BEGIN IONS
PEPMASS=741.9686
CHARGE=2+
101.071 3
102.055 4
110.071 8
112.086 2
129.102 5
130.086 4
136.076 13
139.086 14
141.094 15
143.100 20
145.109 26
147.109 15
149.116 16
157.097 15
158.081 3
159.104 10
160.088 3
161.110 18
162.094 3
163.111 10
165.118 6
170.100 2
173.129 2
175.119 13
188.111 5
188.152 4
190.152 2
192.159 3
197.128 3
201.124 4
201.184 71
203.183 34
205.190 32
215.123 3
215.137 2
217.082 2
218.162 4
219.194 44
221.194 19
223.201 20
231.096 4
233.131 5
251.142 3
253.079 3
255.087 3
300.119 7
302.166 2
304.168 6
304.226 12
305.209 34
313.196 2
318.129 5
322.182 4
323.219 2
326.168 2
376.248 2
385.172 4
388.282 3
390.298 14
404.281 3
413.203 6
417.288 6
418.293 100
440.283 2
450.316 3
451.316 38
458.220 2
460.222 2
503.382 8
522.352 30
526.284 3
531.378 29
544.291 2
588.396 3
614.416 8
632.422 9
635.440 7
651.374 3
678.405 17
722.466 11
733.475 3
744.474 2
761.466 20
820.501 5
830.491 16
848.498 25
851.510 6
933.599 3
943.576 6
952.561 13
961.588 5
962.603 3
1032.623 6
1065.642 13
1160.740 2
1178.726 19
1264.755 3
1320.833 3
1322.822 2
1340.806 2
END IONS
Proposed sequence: [iTRAQ8plex]-LLTESIAK[iTRAQ8plex], very high
Modified residues: an iTRAQ 8-plex tag on the N-terminus and an iTRAQ 8-plex tag on K8 | Chemical formula: C53[13C]14H119N15[15N]2O19 | Calculated monoisotopic mass: 1481.9279 Da | Precursor error: -3.5 ppm | Intensity explained: 40% | Backbone bonds with an ion: 7 of 7 | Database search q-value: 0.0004 | Protein's organism: Phaeodactylum tricornutum | Stretches of unproven order: none
Fragment annotation: 451.316 = y1, 522.352 = y2, 635.440 = y3, 722.466 = y4, 851.510 = y5, 952.561 = y6, 1065.642 = y7, 418.293 = b1, 531.378 = b2, 632.422 = b3, 761.466 = b4, 848.498 = b5, 961.588 = b6, 1032.623 = b7, 614.416 = b3-H2O, 830.491 = b5-H2O, 943.576 = b6-H2O, 390.298 = a1, 503.382 = a2, 733.475 = a4, 820.501 = a5, 300.119 = int. TES-H2O, 318.129 = int. TES, 102.055 = imm E, 305.209 = cleaved tag

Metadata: Organism: Phaeodactylum tricornutum. Conditions of this sample: material: cells. For digestion, trypsin was used. The peptides were measured on LTQ Orbitrap Velos.